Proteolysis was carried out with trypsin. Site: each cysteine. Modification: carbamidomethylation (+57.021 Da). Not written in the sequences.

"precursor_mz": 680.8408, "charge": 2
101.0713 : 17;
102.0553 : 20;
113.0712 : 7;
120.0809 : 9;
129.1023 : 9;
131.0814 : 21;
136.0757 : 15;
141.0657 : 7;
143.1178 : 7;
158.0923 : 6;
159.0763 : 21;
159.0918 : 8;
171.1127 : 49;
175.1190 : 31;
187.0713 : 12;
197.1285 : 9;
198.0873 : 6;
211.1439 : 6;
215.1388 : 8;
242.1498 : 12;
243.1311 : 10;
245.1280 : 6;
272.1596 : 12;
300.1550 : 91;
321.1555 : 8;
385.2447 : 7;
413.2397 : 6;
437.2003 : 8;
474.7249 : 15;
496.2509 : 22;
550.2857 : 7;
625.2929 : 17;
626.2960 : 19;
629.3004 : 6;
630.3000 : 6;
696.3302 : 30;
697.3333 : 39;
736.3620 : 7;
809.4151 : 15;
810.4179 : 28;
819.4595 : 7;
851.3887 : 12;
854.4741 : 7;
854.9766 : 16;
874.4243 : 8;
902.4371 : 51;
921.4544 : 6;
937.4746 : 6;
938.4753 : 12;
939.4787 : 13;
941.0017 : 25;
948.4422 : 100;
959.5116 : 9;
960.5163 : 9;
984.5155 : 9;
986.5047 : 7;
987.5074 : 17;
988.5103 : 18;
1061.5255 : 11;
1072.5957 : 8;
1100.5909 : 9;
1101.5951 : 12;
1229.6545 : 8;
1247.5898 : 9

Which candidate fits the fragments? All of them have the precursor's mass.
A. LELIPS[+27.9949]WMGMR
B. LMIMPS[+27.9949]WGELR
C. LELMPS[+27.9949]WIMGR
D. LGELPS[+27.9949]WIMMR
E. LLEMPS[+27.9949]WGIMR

Choice D (LGELPS[+27.9949]WIMMR). Compare the matched b and y ions: 3 for A, 3 for B, 4 for C, 12 for D and 3 for E.

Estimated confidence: fairly confident, 90%
Ion assignments: Imm-E = 102.0553; a2 = 143.1178; y1-NH3 = 158.0923; Imm-W = 159.0918; b2 = 171.1127; y1 = 175.1190; a3 = 272.1596; b3 = 300.1550; a4 = 385.2447; b4 = 413.2397; y3 = 437.2003; y7^2 = 474.7249; y4 = 550.2857; y5 = 736.3620; y6 = 851.3887; y7 = 948.4422; y8 = 1061.5255; y10 = 1247.5898